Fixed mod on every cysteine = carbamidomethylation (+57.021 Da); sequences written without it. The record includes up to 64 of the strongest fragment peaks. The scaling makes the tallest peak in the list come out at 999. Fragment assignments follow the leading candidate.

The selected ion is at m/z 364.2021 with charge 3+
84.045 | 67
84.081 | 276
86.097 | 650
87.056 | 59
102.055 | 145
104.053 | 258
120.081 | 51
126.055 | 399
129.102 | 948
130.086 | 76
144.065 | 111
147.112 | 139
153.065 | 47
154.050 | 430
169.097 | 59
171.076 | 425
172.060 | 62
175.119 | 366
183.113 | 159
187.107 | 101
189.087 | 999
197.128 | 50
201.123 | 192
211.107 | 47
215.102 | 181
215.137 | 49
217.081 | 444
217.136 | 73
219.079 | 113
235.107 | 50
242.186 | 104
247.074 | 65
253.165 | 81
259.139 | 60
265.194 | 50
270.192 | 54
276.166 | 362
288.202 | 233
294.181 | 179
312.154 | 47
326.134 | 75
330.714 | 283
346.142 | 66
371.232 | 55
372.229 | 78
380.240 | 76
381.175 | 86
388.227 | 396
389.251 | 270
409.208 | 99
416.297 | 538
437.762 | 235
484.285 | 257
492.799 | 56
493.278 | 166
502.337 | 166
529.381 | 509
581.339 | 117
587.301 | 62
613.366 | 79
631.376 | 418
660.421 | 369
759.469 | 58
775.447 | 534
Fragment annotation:
175.119,y1
288.202,y2
416.297,y3
529.381,y4
265.194,y4 2+
660.421,y5
330.714,y5 2+
775.447,y6
388.227,y6 2+
437.762,y7 2+
217.081,b2
270.192,y2-H2O
493.278,y8-H2O 2+
189.087,a2
187.107,int. VD-CO
215.102,int. VD
219.079,int. DM-CO
242.186,int. LK
247.074,int. DM
346.142,int. VDM
84.045,Imm-E-H2O
84.081,Imm-K-NH3
86.097,Imm-L/I
102.055,Imm-E
104.053,Imm-M
Sequences that fit:
#1 SEVDMLKIR	0.99
PTMs: none; Monoisotopic mass: 1089.5852 Da; Precursor mass error: -0.7 ppm; Share of listed intensity explained: 54%; Cleavages seen: 7 of 8; Neutral mass: 1089.584 Da

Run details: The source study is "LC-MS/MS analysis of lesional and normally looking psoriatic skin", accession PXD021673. The sample was taken from Homo sapiens. Experimental condition: material: healthy skin; clinical group: healthy volunteer. Digestion was done with trypsin. Instrument: Q Exactive; fragmentation: HCD.